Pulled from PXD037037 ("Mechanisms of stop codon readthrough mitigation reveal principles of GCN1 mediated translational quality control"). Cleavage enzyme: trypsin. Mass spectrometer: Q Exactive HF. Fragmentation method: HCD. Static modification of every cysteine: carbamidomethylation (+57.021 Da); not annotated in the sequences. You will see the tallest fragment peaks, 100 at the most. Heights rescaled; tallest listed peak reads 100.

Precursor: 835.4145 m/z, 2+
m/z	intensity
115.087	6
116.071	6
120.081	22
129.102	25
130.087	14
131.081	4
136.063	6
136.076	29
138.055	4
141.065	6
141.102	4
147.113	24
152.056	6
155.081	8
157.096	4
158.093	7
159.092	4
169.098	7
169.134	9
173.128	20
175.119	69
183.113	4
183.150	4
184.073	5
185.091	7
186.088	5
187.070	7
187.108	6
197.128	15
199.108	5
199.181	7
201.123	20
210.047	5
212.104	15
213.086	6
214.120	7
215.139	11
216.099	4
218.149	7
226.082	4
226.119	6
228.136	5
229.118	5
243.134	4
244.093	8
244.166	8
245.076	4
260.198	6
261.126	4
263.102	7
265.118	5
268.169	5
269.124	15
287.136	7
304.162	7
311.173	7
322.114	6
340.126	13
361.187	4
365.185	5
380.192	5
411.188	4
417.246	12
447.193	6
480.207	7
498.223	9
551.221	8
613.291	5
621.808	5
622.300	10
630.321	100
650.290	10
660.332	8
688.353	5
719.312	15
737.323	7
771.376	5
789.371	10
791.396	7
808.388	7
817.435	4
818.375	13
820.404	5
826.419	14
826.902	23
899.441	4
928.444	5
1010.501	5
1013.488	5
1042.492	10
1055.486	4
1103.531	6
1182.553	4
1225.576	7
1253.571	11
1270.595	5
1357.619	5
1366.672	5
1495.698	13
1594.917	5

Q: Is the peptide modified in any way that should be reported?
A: Yes (cyclisation to pyroglutamate on the N-terminus).

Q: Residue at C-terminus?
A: R, that is, arginine.

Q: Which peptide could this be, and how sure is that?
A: [Gln->pyro-Glu]-QLADSLNRENELER
How sure: 0.99

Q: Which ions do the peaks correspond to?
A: [(630.321, "y10(2+)"), (175.119, "y1"), (826.902, "parent-NH3(2+)"), (197.128, "a2"), (826.419, "parent-H2O(2+)"), (1495.698, "b13"), (417.246, "y3"), (1253.571, "b11"), (789.371, "y6"), (1042.492, "y8-NH3"), (498.223, "b5"), (660.332, "y5"), (1225.576, "a11"), (287.136, "y2-NH3"), (158.093, "y1-NH3"), (480.207, "b5-H2O"), (304.162, "y2"), (621.808, "y10-NH3(2+)"), (1010.501, "b9"), (928.444, "y7-NH3"), (1357.619, "y11-NH3"), (1366.672, "b12"), (771.376, "y6-H2O"), (268.169, "a3"), (411.188, "b4")]

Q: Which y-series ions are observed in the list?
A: y1, y2, y3, y5, y6 and y10.